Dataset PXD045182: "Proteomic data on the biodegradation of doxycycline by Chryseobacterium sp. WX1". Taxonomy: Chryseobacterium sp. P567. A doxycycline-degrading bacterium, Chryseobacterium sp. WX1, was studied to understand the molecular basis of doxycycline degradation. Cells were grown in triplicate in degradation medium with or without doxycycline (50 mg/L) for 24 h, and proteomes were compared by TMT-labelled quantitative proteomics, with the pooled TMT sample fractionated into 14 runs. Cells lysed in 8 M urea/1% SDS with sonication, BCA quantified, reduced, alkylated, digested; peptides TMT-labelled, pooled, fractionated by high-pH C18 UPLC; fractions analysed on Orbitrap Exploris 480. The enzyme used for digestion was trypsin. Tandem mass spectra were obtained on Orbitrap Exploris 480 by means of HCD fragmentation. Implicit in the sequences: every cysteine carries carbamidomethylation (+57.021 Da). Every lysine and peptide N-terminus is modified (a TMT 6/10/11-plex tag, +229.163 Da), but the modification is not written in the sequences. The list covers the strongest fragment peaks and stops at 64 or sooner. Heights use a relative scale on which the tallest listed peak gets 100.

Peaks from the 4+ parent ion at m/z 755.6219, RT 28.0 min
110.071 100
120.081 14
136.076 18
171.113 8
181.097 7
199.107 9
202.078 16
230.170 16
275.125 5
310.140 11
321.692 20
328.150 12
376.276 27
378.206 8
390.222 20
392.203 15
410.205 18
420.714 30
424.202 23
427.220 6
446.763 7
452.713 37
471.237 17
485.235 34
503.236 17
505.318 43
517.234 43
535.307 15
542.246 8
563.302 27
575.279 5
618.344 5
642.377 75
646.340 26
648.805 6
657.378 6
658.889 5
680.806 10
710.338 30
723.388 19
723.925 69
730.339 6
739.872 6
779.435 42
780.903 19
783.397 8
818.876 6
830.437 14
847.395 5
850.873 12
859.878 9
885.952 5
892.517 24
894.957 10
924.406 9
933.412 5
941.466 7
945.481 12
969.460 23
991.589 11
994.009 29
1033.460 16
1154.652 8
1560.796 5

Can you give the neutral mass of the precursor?
That works out to 3018.458 Da: (m/z − 1.00728) × 4.

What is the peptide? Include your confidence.
EGFM[Oxidation]HGEPTEVDGSFYVLHHEK, 0.85; or EGFM[Oxidation]HGEPTEVDGAYYVLHHEK, 0.10

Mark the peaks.
376.276: y1
505.318: y2
642.377: y3
321.692: y3^2+
779.435: y4
390.222: y4^2+
892.517: y5
446.763: y5^2+
991.589: y6
1154.652: y7
723.388: y10^2+
1560.796: y11
780.903: y11^2+
830.437: y12^2+
894.957: y13^2+
945.481: y14^2+
994.009: y15^2+
563.302: b3
710.338: b4
847.395: b5
424.202: b5^2+
452.713: b6^2+
1033.460: b7
517.234: b7^2+
680.806: b10^2+
730.339: b11^2+
859.878: b14^2+
933.412: b15^2+
885.952: y13-18^2+
646.340: b4-64
783.397: b5-64
969.460: b7-64
850.873: b14-18^2+
924.406: b15-18^2+
535.307: a3
171.113: PT-28 internal
181.097: PT-18 internal
199.107: PT internal
275.125: HH internal
310.140: EPT-18 internal
328.150: EPT internal
410.205: FYV internal
427.220: PTEV internal
542.246: PTEVD internal
110.071: imm. H
120.081: imm. F
136.076: imm. Y
230.170: cleaved tag

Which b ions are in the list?
b3, b4, b5, b6, b7, b10, b11, b14 and b15.

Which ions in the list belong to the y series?
y1, y2, y3, y4, y5, y6, y7, y10, y11, y12, y13, y14 and y15.